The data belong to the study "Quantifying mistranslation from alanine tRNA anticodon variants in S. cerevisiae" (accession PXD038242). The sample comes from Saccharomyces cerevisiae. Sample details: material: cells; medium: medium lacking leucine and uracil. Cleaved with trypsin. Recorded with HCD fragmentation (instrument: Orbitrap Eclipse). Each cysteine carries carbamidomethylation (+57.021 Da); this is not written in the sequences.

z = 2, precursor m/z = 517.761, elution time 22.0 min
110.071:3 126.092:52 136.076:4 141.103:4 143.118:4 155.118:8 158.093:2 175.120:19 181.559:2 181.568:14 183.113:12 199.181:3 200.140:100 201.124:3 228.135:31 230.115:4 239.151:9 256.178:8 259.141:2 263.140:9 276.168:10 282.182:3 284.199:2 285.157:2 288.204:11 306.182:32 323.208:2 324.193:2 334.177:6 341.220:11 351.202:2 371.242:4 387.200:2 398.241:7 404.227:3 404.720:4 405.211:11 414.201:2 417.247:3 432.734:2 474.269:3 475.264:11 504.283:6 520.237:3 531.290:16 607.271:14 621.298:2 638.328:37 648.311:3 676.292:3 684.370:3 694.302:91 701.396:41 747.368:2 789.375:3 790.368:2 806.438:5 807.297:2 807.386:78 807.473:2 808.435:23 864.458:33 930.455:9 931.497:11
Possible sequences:
1) NLISSDETR	0.99
Molecular formula: C41H71N13O18; Monoisotopic mass: 1033.5040 Da; Backbone bonds with an ion: 7 of 8; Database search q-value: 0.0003; Observed mass: 1033.507 Da; Stretches of unproven order: N1-L2
Matched peaks:
y1-NH3	158.09
y1	175.12
int. IS-H2O	183.11
a2	200.14
int. IS	201.12
b2	228.14
y2-NH3	259.14
y2	276.17
b3-H2O	323.21
b3-NH3	324.19
b3	341.22
y3-H2O	387.20
y3	405.21
y4	520.24
y5	607.27
y6-H2O	676.29
y6	694.30
y7-H2O	789.38
y7-NH3	790.37
y7	807.39